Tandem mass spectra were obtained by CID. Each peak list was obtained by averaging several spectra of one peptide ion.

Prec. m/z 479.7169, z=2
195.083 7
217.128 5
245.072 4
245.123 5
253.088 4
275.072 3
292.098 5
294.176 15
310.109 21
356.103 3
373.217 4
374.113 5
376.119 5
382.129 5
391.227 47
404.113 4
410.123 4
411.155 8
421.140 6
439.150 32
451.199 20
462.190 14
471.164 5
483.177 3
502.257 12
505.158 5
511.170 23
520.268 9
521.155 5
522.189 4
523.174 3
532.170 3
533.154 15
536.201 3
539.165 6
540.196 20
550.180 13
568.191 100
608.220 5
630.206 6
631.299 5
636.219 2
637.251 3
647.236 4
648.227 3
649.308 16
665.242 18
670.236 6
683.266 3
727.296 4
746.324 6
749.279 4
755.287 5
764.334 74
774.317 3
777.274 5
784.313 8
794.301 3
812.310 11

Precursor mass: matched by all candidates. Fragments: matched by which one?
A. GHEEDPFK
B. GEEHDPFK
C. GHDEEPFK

Option C. Counting the matched b and y ions gives 8 for A, 6 for B and 12 for C.

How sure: 99%
Ion assignments:
568.191	b5
764.334	y6
391.227	y3
439.150	b4
511.170	int(HDEE)
310.109	b3
540.196	a5
451.199	y7++
665.242	b6
649.308	y5
294.176	y2
550.180	b5-H2O
502.257	y4-H2O
812.310	b7
520.268	y4
784.313	a7
411.155	a4
195.083	b2
421.140	b4-H2O
746.324	y6-H2O
217.128	int(PF-CO)
374.113	int(DEE)
631.299	y5-H2O
471.164	int(DEEP)
292.098	b3-H2O
382.129	int(HDE)
245.123	int(PF)
253.088	int(HD)
373.217	y3-H2O
647.236	b6-H2O
245.072	int(DE)
794.301	b7-H2O
356.103	int(DEE-H2O)
637.251	a6